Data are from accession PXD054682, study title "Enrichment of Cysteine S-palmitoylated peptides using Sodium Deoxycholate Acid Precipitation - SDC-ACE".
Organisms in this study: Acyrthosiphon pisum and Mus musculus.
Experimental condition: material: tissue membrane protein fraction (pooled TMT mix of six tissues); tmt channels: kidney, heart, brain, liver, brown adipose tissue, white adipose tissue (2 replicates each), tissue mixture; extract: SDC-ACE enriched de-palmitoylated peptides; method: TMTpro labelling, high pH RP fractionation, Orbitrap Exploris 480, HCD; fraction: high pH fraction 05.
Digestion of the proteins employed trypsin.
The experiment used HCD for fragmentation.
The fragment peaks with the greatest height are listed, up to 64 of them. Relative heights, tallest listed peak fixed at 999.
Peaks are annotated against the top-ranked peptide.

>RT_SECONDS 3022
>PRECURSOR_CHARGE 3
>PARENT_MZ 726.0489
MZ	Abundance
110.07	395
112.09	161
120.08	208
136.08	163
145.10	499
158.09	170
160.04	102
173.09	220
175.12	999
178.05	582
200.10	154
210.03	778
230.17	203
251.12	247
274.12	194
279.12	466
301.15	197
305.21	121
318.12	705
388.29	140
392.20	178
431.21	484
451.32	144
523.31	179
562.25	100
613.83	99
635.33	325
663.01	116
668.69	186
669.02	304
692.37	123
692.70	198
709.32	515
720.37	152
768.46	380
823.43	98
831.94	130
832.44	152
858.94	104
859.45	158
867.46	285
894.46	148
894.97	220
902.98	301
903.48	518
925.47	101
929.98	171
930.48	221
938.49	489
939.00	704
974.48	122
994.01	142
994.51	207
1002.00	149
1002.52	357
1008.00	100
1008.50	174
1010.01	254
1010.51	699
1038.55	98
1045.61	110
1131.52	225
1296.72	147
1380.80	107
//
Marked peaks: 175.12 (y(1) +R) | 1045.61 (y(6)) | 523.31 (y(6)²⁺) | 831.94 (y(12)²⁺) | 867.46 (y(13)²⁺ +A) | 902.98 (y(14)²⁺ +A) | 938.49 (y(15)²⁺ +A) | 1002.52 (y(16)²⁺ +Q) | 668.69 (y(16)³⁺) | 692.37 (y(17)³⁺ +A) | 173.09 (b(2) +TA) | 301.15 (b(3) +Q) | 1131.52 (b(12)) | 158.09 (y(1)-NH3) | 823.43 (y(12)-NH3²⁺) | 858.94 (y(13)-NH3²⁺) | 894.46 (y(14)-NH3²⁺) | 929.98 (y(15)-NH3²⁺) | 994.01 (y(16)-NH3²⁺) | 145.10 (a(2)) | 720.37 (precursor-NH3³⁺) | 274.12 (internal AAM) | 112.09 (imm. R-NH3) | 120.08 (imm. F) | 136.08 (imm. Y) | 305.21 (tag ion) | 669.02 (y(16)³⁺ isotope) | 692.70 (y(17)³⁺ isotope) | 832.44 (y(12)²⁺ isotope) | 859.45 (y(13)-NH3²⁺ isotope) | 894.97 (y(14)-NH3²⁺ isotope) | 903.48 (y(14)²⁺ isotope) | 930.48 (y(15)-NH3²⁺ isotope) | 939.00 (y(15)²⁺ isotope) | 994.51 (y(16)-NH3²⁺ isotope)
First choice: TAQAAAAMSRGDYK[TMTpro]AFGR
How sure: probable, 90%
Modified residues: a TMTpro tag on K14; Elemental formula: C87[13C]7H151N27[15N]2O28S; Precursor error: +3.2 ppm; Share of listed intensity explained: 52%; Cleavages seen: 8 of 17; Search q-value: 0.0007; Protein match: Galactokinase (Galk1, Q9R0N0); Taxon: Mus musculus; Neutral mass: 2175.125 Da; Order taken from the database: A7-D12, Y13-G17